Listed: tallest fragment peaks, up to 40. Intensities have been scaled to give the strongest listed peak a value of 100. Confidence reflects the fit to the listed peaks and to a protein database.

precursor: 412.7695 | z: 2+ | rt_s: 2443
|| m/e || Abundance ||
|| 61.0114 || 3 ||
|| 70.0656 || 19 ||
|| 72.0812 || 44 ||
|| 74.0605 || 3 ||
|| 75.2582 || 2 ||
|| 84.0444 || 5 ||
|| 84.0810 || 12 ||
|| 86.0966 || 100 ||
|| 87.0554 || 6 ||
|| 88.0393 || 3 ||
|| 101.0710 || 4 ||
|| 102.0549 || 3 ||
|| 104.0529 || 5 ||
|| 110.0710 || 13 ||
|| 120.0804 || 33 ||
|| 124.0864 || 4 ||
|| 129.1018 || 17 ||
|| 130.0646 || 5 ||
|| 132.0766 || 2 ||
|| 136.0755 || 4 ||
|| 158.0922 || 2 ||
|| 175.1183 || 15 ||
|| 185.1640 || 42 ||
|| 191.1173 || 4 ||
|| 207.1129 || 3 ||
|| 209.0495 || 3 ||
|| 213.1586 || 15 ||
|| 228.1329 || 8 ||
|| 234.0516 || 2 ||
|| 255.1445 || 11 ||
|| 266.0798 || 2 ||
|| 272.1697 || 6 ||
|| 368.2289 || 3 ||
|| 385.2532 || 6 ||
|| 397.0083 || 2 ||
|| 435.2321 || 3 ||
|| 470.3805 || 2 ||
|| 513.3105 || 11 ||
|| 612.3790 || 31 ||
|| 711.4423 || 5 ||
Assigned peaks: 175.1183 (y1), 272.1697 (y2), 385.2532 (y3), 513.3105 (y4), 612.3790 (y5), 711.4423 (y6), 213.1586 (b2), 158.0922 (y1-NH3), 255.1445 (y2-NH3), 368.2289 (y3-NH3), 185.1640 (a2), 228.1329 (int(VQ)), 70.0656 (imm. P), 72.0812 (imm. V), 84.0444 (imm. Q-NH3), 86.0966 (imm. L/I), 101.0710 (imm. Q)
Sequence: IVVQLPR
Reliability: high, 99%
Mods: none; Molecular formula: C38H69N11O9; Theoretical neutral mass: 823.5280 Da; Mass error: -4.3 ppm; Cleavages seen: 6 of 6; Protein: YhdP central domain-containing protein (NITMOv2_3250, A0A0K2GFA7); Protein's organism: Nitrospira moscoviensis

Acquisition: This one is from Nitrospira moscoviensis. Sample conditions: run type: fraction series; strain: M-1; genome: NZ_CP011801.1; material: cells; medium: NOB mineral salts medium with nitrite; setting: membrane bioreactor, steady state; extract: soluble protein fraction, high pH reversed-phase fractionated; fraction: high pH fraction 6. Proteins were digested with trypsin. Spectra were acquired on Q Exactive.